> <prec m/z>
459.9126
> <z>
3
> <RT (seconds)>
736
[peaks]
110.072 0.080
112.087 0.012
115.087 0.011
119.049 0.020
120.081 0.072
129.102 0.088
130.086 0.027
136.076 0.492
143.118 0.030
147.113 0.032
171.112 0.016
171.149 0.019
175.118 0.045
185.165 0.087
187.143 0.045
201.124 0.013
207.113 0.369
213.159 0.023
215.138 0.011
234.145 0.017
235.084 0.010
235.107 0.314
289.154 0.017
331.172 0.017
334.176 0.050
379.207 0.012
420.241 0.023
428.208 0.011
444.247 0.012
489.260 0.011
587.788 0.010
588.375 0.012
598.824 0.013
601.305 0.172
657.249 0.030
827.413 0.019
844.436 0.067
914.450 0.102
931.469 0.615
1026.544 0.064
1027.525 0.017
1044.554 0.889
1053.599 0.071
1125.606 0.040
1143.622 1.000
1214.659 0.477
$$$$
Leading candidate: YAVISSRPGQSGR, probability 99%
Modifications: none
Backbone bonds with an ion: 8 of 12
From protein: 40S ribosomal protein S8 (SMACR_06264, A0A8S8ZEW7)
Location: 170-182
Organism: Sordaria macrospora
Specificity: one end was not made by the enzyme
Fragment annotation: imm. R-17 (112.09); imm. Y (136.08); AV-28 internal (143.12); AV internal (171.11); y1 (175.12); VI-28 internal (185.17); IS internal (201.12); a2 (207.11); VI internal (213.16); b2 (235.11); SSR internal (331.17); b3 (334.18); y7(2+) (379.21); y12-18(2+) (598.82); y6 (601.31); y8-17 (827.41); y8 (844.44); y9-17 (914.45); y9 (931.47); y10-18 (1026.54); y10-17 (1027.53); y10 (1044.55); y11-18 (1125.61); y11 (1143.62); y12 (1214.66)

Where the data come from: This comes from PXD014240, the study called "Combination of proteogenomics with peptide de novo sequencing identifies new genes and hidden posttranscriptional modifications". Organism(s): Sordaria macrospora. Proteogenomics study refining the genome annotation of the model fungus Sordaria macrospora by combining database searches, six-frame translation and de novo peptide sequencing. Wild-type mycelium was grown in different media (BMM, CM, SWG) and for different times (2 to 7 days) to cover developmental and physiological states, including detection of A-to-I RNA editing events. Conditions of this sample: strain: R19027 (wild type); genotype: wild type; genome: PRJNA391581; material: mycelium; time: 7 days; medium: BMM liquid medium; method: trypsin digestion, pH 8. The proteins were cleaved with trypsin.